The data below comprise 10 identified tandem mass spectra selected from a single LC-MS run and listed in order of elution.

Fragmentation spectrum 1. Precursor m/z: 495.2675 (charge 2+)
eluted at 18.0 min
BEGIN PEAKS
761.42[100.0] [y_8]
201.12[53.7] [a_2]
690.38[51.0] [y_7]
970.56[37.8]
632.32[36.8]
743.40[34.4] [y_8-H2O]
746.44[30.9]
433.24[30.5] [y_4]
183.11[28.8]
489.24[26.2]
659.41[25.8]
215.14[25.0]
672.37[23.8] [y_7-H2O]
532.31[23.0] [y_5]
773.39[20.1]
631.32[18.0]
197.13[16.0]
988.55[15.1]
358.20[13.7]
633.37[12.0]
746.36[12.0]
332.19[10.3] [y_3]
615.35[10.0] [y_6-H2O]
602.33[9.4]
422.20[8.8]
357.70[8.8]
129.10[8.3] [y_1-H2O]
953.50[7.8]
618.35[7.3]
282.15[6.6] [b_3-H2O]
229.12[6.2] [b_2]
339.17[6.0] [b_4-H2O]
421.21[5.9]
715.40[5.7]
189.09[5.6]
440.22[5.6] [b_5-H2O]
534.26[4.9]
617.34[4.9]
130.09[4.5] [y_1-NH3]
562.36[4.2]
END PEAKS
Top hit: EVAGTVTGQK, very strong
Backbone bonds with an ion: 5 of 9 | Precursor neutral mass: 988.520 Da

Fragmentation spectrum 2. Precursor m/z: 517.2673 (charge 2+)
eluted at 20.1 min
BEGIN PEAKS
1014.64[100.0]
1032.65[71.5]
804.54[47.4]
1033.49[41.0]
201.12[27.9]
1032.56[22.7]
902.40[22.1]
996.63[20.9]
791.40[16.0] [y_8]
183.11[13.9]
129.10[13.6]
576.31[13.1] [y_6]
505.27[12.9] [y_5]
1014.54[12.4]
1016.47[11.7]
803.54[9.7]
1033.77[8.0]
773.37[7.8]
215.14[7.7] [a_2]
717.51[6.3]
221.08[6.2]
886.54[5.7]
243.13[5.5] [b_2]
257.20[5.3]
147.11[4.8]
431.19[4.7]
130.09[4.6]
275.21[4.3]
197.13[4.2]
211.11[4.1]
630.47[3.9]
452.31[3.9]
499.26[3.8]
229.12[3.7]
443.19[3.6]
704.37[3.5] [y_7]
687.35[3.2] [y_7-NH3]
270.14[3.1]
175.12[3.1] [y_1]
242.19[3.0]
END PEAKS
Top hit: ELSQASAATR, strong
Backbone bonds with an ion: 5 of 9 | Precursor neutral mass: 1032.520 Da

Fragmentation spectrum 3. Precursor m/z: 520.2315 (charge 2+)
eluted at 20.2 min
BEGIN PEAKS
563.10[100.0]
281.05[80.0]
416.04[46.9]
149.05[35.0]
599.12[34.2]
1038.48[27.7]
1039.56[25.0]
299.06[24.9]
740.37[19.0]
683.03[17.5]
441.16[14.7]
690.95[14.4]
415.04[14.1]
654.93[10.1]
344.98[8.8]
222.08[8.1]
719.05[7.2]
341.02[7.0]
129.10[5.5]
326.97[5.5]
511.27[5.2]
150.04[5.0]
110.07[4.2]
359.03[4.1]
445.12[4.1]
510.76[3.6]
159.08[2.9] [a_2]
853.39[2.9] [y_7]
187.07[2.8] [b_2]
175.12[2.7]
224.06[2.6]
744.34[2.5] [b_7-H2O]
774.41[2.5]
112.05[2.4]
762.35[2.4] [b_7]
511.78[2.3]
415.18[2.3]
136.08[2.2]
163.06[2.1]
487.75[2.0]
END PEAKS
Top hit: GEMKQTSQM, strong
Backbone bonds with an ion: 2 of 8 | Precursor neutral mass: 1038.448 Da

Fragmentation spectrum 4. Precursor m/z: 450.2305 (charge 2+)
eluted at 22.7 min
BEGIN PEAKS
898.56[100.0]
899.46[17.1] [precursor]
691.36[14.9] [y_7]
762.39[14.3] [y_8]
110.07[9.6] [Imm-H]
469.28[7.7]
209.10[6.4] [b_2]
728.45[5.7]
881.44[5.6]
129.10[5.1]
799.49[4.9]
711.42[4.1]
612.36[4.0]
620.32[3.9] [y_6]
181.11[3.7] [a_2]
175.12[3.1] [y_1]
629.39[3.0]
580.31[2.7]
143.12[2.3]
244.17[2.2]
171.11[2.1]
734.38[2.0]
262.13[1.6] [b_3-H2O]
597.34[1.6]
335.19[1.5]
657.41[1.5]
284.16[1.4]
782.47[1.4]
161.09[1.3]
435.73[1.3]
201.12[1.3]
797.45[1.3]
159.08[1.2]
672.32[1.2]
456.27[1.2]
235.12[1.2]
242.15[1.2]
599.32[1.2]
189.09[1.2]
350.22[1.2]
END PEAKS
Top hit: HAASGLMGR, very strong
Backbone bonds with an ion: 4 of 8 | Precursor neutral mass: 898.446 Da

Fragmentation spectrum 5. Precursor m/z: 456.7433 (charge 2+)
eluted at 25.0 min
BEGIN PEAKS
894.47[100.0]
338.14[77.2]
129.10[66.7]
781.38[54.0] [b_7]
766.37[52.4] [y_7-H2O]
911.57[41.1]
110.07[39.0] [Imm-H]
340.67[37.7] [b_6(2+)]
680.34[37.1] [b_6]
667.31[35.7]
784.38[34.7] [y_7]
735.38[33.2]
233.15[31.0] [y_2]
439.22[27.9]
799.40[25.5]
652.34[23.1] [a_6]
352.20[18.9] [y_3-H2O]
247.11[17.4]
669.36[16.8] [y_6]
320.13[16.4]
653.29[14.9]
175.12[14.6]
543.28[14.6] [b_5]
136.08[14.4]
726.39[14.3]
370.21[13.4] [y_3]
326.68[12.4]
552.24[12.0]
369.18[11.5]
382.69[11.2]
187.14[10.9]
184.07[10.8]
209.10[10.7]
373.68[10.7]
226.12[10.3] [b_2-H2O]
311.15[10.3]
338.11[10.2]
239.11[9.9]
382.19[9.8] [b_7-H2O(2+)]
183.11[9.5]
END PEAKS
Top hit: KDEVAHTL, strong
Backbone bonds with an ion: 5 of 7 | Precursor neutral mass: 911.472 Da

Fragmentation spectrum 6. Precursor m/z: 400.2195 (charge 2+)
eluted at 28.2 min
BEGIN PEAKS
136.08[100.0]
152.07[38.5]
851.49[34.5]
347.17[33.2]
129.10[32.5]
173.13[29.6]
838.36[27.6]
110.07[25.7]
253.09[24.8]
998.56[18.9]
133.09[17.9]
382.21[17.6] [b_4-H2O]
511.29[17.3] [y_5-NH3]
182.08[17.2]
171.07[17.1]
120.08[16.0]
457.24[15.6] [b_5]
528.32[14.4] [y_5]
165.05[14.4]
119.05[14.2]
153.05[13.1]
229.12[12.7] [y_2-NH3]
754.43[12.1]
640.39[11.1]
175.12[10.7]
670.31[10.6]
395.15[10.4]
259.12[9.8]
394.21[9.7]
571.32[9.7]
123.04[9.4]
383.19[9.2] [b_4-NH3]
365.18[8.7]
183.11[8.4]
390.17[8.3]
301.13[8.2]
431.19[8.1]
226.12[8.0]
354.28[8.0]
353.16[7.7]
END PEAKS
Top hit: GDVKGPQV, strong
Backbone bonds with an ion: 2 of 7 | Precursor neutral mass: 798.424 Da

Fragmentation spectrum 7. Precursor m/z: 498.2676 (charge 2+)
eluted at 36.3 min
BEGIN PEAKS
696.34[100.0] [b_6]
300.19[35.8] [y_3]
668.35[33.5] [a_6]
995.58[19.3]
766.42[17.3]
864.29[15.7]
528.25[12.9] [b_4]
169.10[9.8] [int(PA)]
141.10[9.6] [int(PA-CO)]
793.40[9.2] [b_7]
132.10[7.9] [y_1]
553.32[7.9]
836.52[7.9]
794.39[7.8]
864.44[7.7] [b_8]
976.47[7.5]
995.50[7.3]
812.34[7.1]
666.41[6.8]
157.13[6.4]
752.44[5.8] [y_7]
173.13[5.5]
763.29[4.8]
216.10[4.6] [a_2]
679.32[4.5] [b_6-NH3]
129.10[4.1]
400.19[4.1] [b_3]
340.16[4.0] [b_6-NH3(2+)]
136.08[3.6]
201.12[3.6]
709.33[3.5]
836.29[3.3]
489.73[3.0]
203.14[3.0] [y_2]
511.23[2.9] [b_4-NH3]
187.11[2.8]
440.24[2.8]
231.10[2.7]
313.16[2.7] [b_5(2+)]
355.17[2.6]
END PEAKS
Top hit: NERQPAPAL, very strong
Backbone bonds with an ion: 7 of 8 | Precursor neutral mass: 994.521 Da

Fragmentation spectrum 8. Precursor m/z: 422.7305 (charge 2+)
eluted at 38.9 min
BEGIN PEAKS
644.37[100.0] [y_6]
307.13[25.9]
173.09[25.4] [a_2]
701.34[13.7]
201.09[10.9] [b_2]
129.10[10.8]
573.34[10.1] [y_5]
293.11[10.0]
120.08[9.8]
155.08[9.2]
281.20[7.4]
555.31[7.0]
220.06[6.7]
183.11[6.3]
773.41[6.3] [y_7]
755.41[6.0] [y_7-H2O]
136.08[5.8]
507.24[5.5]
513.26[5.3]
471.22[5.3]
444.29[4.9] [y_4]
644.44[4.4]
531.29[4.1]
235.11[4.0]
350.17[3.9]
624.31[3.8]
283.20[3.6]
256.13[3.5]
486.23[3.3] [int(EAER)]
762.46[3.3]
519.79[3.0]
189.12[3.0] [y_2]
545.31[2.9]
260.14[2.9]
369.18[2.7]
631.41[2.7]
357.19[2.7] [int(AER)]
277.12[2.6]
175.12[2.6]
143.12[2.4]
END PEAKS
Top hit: AEAERVGL, very strong
Backbone bonds with an ion: 5 of 7 | Precursor neutral mass: 843.446 Da

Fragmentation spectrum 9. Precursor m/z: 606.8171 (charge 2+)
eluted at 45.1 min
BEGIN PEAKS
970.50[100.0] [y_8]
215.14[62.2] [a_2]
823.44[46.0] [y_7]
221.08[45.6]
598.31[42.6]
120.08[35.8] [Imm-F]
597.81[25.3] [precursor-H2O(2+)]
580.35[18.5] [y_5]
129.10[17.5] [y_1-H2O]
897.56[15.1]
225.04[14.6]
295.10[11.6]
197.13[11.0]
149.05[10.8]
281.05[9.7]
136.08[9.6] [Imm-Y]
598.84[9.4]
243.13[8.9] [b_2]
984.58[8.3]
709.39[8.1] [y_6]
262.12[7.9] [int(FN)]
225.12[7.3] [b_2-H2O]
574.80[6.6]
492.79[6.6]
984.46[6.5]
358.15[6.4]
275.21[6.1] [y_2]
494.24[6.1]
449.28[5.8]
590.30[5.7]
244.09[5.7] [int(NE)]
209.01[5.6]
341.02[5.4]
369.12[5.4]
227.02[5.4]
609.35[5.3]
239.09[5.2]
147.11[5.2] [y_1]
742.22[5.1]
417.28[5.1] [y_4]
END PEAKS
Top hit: EIFNEYAAKK, very strong
Backbone bonds with an ion: 7 of 9 | Precursor neutral mass: 1211.620 Da

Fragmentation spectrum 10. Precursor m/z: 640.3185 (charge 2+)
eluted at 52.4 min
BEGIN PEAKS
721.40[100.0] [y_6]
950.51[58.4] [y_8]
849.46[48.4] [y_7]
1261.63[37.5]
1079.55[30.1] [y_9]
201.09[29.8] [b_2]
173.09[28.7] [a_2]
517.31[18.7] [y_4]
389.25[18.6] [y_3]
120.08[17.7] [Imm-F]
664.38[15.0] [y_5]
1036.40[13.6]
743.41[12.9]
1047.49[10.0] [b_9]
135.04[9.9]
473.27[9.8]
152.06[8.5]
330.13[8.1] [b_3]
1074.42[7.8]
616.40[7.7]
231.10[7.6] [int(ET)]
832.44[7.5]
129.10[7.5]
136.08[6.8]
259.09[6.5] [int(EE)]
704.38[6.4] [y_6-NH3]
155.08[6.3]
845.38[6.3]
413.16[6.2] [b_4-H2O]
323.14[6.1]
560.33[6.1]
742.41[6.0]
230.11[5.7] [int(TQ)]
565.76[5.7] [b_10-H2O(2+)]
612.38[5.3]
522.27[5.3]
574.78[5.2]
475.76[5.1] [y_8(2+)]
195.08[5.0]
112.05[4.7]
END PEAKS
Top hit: AEETQGFQRTL, very strong
Backbone bonds with an ion: 8 of 10 | Precursor neutral mass: 1278.622 Da

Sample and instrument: Sample organism: Homo sapiens. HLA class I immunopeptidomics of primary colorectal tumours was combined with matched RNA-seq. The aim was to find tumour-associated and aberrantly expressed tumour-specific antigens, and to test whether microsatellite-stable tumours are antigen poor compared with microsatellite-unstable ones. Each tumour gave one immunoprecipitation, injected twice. Sample conditions: material: primary tumor tissue (colon); clinical group: colorectal adenocarcinoma; extract: HLA class I peptides (W6/32 immunoprecipitation). Data were acquired on peptides that had not been treated with a protease. Spectra from Orbitrap Ascend.